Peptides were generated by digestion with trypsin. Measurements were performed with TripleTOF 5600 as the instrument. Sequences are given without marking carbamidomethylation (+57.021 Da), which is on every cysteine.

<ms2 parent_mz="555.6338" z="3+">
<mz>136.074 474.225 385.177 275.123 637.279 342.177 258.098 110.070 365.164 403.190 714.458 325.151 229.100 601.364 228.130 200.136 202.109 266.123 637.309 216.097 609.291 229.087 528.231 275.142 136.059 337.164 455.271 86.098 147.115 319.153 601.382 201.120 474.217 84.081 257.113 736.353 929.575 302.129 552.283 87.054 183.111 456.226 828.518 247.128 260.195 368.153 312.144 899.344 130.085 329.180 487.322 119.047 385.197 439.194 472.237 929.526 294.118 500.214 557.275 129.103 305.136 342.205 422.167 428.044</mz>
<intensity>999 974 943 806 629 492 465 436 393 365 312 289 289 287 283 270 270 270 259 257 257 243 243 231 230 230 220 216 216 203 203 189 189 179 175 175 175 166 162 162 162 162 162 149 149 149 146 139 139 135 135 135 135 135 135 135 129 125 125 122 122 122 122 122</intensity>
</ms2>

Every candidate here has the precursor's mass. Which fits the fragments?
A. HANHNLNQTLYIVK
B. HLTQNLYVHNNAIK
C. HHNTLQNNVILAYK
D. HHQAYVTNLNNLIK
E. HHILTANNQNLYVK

Pick D, HHQAYVTNLNNLIK. Series b and y, matched ions: 1 for A, 2 for B, 2 for C, 11 for D and 2 for E.

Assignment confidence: 99%
Fragment annotation:
y_1: 147.115
y_2: 260.195
y_4: 487.322
y_5: 601.364
y_6: 714.458
y_8: 929.526
b_2: 275.123
b_3: 403.190
b_4: 474.217
b_5: 637.279
b_6: 736.353
y_1-H2O: 129.103
y_1-NH3: 130.085
b_2-H2O: 257.113
b_3-H2O: 385.177
b_4-NH3++: 229.100
a_2: 247.128
int. VT-H2O: 183.111
int. VT: 201.120
int. TN: 216.097
int. HQ: 266.123
int. TNL: 329.180
int. NLN: 342.177
imm K-NH3: 84.081
imm L/I: 86.098
imm N: 87.054
imm H: 110.070
imm Y: 136.074